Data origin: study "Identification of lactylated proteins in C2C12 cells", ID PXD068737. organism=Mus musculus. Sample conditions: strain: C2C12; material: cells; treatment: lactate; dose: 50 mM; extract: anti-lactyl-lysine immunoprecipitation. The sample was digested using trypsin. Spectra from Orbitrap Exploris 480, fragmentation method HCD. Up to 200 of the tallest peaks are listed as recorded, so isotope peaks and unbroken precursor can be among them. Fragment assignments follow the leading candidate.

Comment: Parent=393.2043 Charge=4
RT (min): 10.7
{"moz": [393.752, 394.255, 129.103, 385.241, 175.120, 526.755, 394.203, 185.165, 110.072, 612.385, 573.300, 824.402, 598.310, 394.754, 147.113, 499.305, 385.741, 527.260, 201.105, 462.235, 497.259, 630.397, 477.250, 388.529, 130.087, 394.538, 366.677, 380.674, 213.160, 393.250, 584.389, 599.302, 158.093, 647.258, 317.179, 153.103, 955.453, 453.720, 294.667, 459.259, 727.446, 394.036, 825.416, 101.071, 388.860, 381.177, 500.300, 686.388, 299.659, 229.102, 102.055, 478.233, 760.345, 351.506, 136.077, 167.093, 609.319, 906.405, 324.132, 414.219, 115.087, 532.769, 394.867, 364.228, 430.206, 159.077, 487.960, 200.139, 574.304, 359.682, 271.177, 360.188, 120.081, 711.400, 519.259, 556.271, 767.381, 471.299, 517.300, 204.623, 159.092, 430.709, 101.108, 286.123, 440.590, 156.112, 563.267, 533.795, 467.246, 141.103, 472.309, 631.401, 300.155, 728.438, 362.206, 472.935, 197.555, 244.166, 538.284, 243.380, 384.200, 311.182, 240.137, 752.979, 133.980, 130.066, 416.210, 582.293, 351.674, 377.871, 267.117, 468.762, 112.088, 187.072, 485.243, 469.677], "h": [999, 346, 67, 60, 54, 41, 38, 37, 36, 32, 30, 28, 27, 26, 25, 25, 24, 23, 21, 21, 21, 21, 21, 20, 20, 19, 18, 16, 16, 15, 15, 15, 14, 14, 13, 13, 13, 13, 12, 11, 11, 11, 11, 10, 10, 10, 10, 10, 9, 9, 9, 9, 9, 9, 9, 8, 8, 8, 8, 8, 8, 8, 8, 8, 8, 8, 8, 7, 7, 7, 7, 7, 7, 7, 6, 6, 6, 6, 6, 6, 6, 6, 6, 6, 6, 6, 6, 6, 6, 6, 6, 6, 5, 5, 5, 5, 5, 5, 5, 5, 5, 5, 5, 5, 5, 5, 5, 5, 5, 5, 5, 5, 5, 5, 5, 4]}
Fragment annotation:
* 175.120 = y1 +R
* 497.259 = y4 +GQH
* 598.310 = y5 +T
* 299.659 = y5^2
* 711.400 = y6 +I
* 647.258 = b6
* 324.132 = b6^2
* 760.345 = b7 +I
* 380.674 = b7^2
* 430.206 = b8^2 +V
* 158.093 = y1-17
* 167.093 = a2
* 101.071 = Imm-Q
* 102.055 = Imm-E
* 110.072 = Imm-H
* 112.088 = Imm-R-17
* 381.177 = b7^2 M+1
* 430.709 = b8^2 M+1
Potential peptides:
1) HGHEGEIVITGQHR (highly likely, 90%)
Chemical formula: C66H104N24O21
Theoretical neutral mass: 1568.7808 Da
Precursor error: +4.6 ppm
Bond coverage: 6 of 13
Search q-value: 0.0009
Protein match: Activating signal cointegrator 1 complex subunit 1 (Ascc1, Q9D8Z1)
Residues: 96-109
Taxon: Mus musculus
Residues whose order the peaks leave open: H1-E6, G11-H13